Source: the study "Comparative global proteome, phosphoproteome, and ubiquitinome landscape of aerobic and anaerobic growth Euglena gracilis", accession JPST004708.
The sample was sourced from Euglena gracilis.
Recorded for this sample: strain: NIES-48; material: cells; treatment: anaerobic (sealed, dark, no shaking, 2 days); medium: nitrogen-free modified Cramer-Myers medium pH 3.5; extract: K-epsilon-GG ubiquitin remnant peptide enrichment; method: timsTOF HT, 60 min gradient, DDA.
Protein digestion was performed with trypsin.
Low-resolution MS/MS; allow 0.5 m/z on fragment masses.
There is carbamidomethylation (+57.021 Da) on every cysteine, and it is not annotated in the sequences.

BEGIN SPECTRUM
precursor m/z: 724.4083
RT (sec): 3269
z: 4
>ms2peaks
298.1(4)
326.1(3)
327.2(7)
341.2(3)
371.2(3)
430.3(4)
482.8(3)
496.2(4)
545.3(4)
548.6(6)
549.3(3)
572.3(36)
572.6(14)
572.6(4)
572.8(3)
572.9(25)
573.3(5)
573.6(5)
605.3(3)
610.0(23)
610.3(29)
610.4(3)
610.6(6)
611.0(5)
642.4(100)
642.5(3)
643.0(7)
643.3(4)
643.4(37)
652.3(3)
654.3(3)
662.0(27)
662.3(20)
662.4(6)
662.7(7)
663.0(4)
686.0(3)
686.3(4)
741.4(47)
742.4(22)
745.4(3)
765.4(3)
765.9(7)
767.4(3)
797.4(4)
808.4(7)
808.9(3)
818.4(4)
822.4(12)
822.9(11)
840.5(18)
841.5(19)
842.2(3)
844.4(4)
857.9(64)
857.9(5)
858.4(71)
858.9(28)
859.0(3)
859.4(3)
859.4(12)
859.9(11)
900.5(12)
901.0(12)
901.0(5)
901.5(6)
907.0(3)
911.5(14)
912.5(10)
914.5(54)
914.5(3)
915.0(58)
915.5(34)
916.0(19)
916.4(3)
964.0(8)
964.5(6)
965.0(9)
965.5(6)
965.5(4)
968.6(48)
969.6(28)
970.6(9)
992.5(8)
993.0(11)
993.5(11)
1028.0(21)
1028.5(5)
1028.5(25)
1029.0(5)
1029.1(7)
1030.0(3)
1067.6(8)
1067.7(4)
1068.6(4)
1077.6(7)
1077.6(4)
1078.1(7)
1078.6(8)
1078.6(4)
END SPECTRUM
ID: MRVSEVYHGRLAMLAIVGAVVPDILGK
P(correct): 99%
Elemental formula: C130H220N36O34S2; Monoisotopic mass: 2893.6034 Da; Error: +0.2 ppm; Share of listed intensity explained: 44%; Bonds covered: 10 of 26; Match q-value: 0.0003
Identified fragments:
ion	m/z
y(6)	642.4
b(15)++	858.4
b(16)++	915.0
y(10)	968.6
y(7)	741.4
b(15)+++	572.3
b(16)+++	610.3
y(10) M+1	969.6
b(19)++	1028.5
y(7) M+1	742.4
b(18)+++	662.3
y(8)	840.5
y(9)	911.5
b(18)++	993.0
y(9) M+1	912.5
y(11)	1067.6
b(17)++	964.0
b(13)++	765.9
b(20)++	1077.6
y(5)	545.3
y(4)	430.3